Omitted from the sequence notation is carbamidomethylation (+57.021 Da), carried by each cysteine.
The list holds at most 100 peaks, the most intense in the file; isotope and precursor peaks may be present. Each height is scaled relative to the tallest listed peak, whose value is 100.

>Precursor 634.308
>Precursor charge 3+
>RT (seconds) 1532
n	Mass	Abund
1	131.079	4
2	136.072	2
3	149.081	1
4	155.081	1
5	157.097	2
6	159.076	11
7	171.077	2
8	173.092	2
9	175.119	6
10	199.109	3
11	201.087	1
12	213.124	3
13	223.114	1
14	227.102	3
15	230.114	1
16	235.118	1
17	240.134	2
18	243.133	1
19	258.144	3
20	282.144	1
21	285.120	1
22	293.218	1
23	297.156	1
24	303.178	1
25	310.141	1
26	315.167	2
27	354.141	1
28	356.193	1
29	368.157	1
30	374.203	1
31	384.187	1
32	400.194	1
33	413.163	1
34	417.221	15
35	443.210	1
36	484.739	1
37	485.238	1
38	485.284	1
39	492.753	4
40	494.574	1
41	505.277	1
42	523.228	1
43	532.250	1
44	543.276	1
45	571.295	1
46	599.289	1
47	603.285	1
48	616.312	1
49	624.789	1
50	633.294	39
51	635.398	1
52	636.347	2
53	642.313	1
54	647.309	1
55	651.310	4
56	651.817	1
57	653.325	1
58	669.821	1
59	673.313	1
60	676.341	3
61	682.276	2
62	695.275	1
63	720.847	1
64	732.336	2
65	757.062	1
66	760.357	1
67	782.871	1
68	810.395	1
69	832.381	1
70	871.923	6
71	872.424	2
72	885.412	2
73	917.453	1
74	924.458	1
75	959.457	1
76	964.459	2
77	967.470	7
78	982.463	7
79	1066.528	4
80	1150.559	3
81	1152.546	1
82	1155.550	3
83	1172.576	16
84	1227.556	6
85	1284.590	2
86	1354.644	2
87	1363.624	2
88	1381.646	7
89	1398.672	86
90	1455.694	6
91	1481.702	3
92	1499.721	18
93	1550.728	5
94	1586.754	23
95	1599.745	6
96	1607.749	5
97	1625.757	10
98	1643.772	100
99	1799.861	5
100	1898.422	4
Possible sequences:
#1 TGVGSTPESTPQRADNQR (high, 99%)
Modifications: none
Matched intensity: 70%
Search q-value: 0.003
Termini: one end was not made by the enzyme
Order not fixed by the main ion series: P11-R13
Peak identities:
131.079	a2
157.097	internal GV
159.076	b2
175.119	y1
199.109	internal TP
227.102	internal PE
240.134	b3-H2O
258.144	b3
297.156	b4-H2O
303.178	y2
315.167	b4
384.187	b5-H2O
400.194	y3-NH3
417.221	y3
485.238	b6-H2O
492.753	y8^2
532.250	y4
543.276	y9^2
603.285	y5
642.313	y11-H2O^2
651.310	y11^2
651.817	y11^2 13C
871.923	y16^2
872.424	y16^2 13C
967.470	y8-NH3
1155.550	y10-NH3
1172.576	y10
1284.590	y11-NH3
1381.646	y12-NH3
1398.672	y12
1481.702	y13-H2O
1499.721	y13
1586.754	y14
1625.757	y15-H2O
1643.772	y15
1799.861	y17

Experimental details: Sample conditions: organism: Physcomitrella patens. Digested with trypsin. The spectra were recorded on Q Exactive.